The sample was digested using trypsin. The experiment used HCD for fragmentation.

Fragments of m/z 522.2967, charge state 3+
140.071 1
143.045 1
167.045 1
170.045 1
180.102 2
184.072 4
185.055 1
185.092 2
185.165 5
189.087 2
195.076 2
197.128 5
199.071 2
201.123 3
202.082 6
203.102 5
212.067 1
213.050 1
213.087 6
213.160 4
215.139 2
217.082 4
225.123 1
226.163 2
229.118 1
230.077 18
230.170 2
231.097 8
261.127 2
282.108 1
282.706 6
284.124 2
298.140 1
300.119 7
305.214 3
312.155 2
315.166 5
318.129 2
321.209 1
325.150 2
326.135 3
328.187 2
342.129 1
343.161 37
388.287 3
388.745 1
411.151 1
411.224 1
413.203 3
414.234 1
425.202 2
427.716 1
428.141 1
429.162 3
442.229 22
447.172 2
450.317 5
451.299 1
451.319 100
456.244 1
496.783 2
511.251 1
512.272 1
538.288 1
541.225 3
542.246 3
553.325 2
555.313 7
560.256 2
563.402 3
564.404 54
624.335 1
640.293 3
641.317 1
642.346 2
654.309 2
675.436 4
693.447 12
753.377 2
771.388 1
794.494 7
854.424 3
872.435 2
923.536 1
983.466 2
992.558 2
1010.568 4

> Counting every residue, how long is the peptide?
The peptide has 11 residues.

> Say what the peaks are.
451.32 = y1 +K(tmtpro), 226.16 = y1++, 564.40 = y2 +L, 282.71 = y2++, 693.45 = y3 +E, 794.49 = y4 +T, 923.54 = y5 +E, 1010.57 = y6 +S, 230.08 = b2 +ND, 343.16 = b3 +L, 442.23 = b4 +V, 555.31 = b5 +I, 642.35 = b6 +S, 771.39 = b7 +E, 872.44 = b8 +T, 675.44 = y3-H2O, 388.75 = y4-H2O++, 992.56 = y6-H2O, 496.78 = y6-H2O++, 553.33 = y7-H2O++, 212.07 = b2-H2O, 213.05 = b2-NH3, 325.15 = b3-H2O, 326.14 = b3-NH3, 425.20 = b4-NH3, 538.29 = b5-NH3, 624.34 = b6-H2O, 753.38 = b7-H2O, 854.42 = b8-H2O, 983.47 = b9-H2O, 202.08 = a2, 315.17 = a3, 414.23 = a4, 185.17 = internal-LV-CO, 189.09 = internal-SE-CO, 199.07 = internal-SE-H2O, 201.12 = internal-IS, 203.10 = internal-ET-CO, 213.09 = internal-ET-H2O, 213.16 = internal-LV, 217.08 = internal-SE, 229.12 = internal-DL, 231.10 = internal-ET, 300.12 = internal-SET-H2O, 318.13 = internal-SET, 328.19 = internal-DLV, 447.17 = internal-SETE, 305.21 = tag ion

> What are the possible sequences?
NDLVISETELK(tmtpro) 99%

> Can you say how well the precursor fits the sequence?
m/z (calc) = 522.2966; error = +0.1 ppm.

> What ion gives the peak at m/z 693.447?
The signal at m/z 693.447 is annotated y3: the last 3 residues (ELK), charge 1+.